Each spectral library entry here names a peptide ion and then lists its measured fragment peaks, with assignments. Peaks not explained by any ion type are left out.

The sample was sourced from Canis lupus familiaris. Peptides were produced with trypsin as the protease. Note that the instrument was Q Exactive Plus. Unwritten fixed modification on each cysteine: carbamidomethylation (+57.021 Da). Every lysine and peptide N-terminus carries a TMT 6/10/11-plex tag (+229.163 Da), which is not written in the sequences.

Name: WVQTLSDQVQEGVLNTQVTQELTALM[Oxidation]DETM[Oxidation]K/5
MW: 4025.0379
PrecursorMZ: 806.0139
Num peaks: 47
101.071 61 imm. Q
102.055 11 imm. E
230.171 40 whole tag
268.165 13 int. LTA-H2O
286.176 12 int. LTA
311.171 15 int. VQT-H2O
312.683 13 y3^2
315.131 22 int. QEG
329.181 23 int. VQT
331.125 45 int. SDQ
359.156 32 int. TQE
371.192 9 int. QEL
376.276 81 y1
392.112 9 int. M[Oxidation]DE
414.199 15 int. VQEG
416.251 28 b1
443.226 9 int. NTQV
459.314 31 y2-CH4SO
472.240 8 int. TQEL
499.227 9 y6-H2O^2
508.237 17 y6^2
515.320 50 b2
523.312 41 y2
560.361 38 y3-CH4SO
564.778 12 y7^2
624.363 52 y3
643.377 70 b3
650.818 9 y9^2
689.408 14 y4-CH4SO
726.418 34 b4-H2O
735.394 9 y4-H2O
744.424 100 b4
753.399 24 y4
839.502 12 b5-H2O
857.509 75 b5
868.428 46 y5
944.537 32 b6
951.467 34 y6-CH4SO
1015.467 33 y6
1059.567 42 b7
1064.554 20 y7-CH4SO
1128.550 16 y7
1187.628 52 b8
1199.595 15 y8
1236.643 12 y9-CH4SO
1286.696 36 b9
1300.635 11 y9
Confidence: secure

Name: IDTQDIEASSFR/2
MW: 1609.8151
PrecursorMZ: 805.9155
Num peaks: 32
101.071 4 imm. Q
102.055 10 imm. E
112.087 5 imm. R-NH3
120.081 22 imm. F
158.092 9 y1-NH3
175.119 35 y1
230.170 100 whole tag
305.160 7 y2-NH3
315.260 13 a1
322.189 3 y2
340.152 3 y6-NH3^2
343.255 12 b1
345.141 3 int. DTQ
392.194 4 y3-NH3
409.223 4 y3
458.283 31 b2
460.170 3 int. DTQD
496.256 3 y4
559.331 5 b3
567.288 13 y5
687.384 5 b4
796.907 7 p-H2O^2
802.415 31 b5
809.414 23 y7
915.499 8 b6
924.445 4 y8
1044.535 10 b7
1052.497 3 y9
1153.549 16 y10
1202.604 3 b9
1268.578 9 y11
1289.623 2 b10
Confidence: secure

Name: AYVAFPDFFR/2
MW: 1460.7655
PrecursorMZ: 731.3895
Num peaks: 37
112.087 10 imm. R-NH3
120.081 100 imm. F
136.076 25 imm. Y
158.092 17 y1-NH3
175.119 54 y1
185.092 5 int. PD-CO
213.087 26 int. PD
230.170 92 whole tag
235.144 4 int. YV-CO
263.138 3 int. YV
267.149 9 int. FF-CO
273.212 20 a1
295.144 3 int. FF
301.207 39 b1
305.160 13 y2-NH3
322.188 5 y2
332.163 3 y5-H2O^2
334.176 4 int. YVA
360.156 15 int. FPD
436.274 8 a2
452.227 6 y3-NH3
464.270 34 b2
469.255 62 y3
507.224 3 int. FPDF
535.343 7 a3
563.339 25 b3
567.256 3 y4-NH3
634.375 41 b4
664.307 12 y5-NH3
681.336 8 y5
753.449 7 a5
781.445 26 b5
828.400 5 y6
899.436 10 y7
993.520 20 b7
998.506 8 y8
1161.572 14 y9
Confidence: secure